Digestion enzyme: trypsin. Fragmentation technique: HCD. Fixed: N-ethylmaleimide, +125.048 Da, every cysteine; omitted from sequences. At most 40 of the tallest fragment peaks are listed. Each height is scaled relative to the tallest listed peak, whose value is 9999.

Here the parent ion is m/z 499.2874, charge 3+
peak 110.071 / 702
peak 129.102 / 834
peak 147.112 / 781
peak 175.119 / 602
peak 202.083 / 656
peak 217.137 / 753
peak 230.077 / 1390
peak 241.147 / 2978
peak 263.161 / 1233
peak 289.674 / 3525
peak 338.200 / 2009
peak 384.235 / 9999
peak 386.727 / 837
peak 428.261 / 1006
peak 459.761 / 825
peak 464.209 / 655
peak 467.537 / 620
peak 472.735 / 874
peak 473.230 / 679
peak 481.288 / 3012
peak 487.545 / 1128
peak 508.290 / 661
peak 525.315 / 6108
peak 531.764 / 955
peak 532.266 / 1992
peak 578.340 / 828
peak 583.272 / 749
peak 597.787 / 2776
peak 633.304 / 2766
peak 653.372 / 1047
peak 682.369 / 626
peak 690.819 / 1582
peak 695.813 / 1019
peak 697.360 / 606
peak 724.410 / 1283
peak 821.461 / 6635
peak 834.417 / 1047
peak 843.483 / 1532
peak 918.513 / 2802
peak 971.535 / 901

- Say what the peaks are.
  175.119	y1 +R
428.261	y4 +PVG
525.315	y5 +P
263.161	y5++
653.372	y6 +Q
724.410	y7 +A
821.461	y8 +P
918.513	y9 +P
459.761	y9++
508.290	y10++ +P
384.235	b4
481.288	b5 +P
241.147	b5++
578.340	b6 +P
289.674	b6++
338.200	b7++ +P
386.727	b8++ +P
843.483	b9 +A
971.535	b10 +Q

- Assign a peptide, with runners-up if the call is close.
  RGVAPPPPAQPPVGR
Match confidence: 99%